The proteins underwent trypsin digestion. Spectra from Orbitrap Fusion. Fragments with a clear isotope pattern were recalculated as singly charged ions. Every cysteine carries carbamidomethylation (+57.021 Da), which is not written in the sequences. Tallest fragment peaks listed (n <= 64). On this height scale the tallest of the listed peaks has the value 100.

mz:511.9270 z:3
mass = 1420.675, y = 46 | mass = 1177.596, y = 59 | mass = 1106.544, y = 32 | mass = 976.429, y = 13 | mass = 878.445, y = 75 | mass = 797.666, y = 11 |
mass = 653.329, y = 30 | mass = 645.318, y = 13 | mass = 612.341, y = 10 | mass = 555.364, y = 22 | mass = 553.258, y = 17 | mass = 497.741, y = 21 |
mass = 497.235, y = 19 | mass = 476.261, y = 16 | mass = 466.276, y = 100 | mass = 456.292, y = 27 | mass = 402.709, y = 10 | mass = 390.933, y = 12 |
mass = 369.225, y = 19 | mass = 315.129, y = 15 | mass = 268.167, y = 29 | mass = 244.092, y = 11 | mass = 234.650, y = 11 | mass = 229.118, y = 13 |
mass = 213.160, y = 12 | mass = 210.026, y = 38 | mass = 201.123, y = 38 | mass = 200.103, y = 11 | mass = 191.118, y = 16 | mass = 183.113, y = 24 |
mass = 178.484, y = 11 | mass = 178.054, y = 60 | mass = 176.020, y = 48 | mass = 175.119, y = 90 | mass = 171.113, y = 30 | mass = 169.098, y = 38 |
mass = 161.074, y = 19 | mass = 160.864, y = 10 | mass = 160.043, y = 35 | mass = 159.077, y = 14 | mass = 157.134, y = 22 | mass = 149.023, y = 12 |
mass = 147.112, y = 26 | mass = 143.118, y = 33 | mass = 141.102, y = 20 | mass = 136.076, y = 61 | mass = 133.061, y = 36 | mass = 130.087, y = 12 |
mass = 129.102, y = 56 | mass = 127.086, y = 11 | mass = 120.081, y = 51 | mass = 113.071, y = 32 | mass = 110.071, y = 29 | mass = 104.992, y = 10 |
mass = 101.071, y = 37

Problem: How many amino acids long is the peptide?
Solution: 13 residues in total.

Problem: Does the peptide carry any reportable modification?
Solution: The answer is no.

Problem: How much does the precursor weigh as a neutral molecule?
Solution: Evaluating 3 × (m/z − 1.00728) gives 1532.759 Da.

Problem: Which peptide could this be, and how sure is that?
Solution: LDQAIDAAERFER
Estimated confidence: near certain, 99%

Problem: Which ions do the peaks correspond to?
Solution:
m/z 101.071: Q immonium
m/z 120.081: F immonium
m/z 175.119: y1
m/z 201.123: a2
m/z 229.118: b2
m/z 315.129: int DQA
m/z 497.235: y8^2+
m/z 497.741: y8^2+ isotope
m/z 653.329: y11^2+
m/z 878.445: y7
m/z 1106.544: y9
m/z 1177.596: y10
m/z 1420.675: y12

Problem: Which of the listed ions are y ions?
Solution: y1, y7, y8, y9, y10, y11 and y12.